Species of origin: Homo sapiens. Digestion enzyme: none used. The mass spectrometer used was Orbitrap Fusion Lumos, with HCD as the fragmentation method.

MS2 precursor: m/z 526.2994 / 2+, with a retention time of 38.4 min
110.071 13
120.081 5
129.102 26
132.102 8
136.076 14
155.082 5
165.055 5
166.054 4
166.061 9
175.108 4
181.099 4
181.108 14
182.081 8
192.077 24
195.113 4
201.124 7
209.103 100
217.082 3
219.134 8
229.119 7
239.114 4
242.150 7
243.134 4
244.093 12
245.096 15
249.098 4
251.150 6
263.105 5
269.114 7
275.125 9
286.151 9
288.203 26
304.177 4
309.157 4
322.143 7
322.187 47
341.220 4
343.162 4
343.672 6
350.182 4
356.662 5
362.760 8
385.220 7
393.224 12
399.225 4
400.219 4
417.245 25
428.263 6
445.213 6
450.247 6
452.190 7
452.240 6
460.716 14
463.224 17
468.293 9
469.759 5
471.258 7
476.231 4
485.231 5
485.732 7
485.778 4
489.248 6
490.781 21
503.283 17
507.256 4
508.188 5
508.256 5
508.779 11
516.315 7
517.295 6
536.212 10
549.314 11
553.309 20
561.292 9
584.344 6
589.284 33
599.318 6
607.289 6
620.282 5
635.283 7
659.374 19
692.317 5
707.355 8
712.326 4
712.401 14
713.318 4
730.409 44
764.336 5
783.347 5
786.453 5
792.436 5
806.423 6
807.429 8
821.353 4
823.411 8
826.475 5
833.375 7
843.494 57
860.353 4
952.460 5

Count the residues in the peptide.
Length: 10 residues.

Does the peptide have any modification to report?
Negative.

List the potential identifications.
AHLAGVKDQL (99%)

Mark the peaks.
* 132.102 = y1+
* 503.283 = y4+
* 659.374 = y6+
* 730.409 = y7+
* 843.494 = y8+
* 490.781 = y9++
* 209.103 = b2+
* 322.187 = b3+
* 393.224 = b4+
* 450.247 = b5+
* 549.314 = b6+
* 792.436 = b8+
* 242.150 = y2-H2O+
* 243.134 = y2-NH3+
* 584.344 = y5-H2O+
* 712.401 = y7-H2O+
* 826.475 = y8-NH3+
* 304.177 = b3-H2O+
* 452.240 = b9-NH3++
* 181.108 = a2+
* 517.295 = precursor-H2O++
* 244.093 = DQ internal
* 251.150 = HL internal
* 341.220 = LAGV internal
* 400.219 = GVKD internal
* 471.258 = VKDQ internal
* 110.071 = Imm-H

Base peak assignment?
Peak m/z 209.103 -> b2+: the first 2 residues (AH), charge 1+.

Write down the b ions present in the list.
b2, b3, b4, b5, b6 and b8.

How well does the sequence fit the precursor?
The calculated m/z equals 526.2984; accordingly, the error equals +2.0 ppm.